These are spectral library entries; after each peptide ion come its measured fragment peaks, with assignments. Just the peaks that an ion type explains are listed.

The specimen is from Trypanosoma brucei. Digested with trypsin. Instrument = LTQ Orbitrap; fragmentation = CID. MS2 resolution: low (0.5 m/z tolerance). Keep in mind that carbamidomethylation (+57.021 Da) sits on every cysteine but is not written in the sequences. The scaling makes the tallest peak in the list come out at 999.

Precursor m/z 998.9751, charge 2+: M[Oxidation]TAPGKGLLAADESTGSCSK
481.1(255) y4; 639.3(228) y6; 762.2(195) y15 2+; 839.4(859) y17 2+; 855.1(244) y8;
874.8(180) y18 2+; 885.0(902) b9; 885.9(282) b9 isotope; 952.3(194) y9-H2O; 970.2(165) y9;
1041.3(220) y10; 1142.6(227) b12; 1395.4(392) y14; 1660.8(158) y17-NH3; 1677.8(843) y17;
1678.8(999) y17 isotope
Estimated confidence: 99%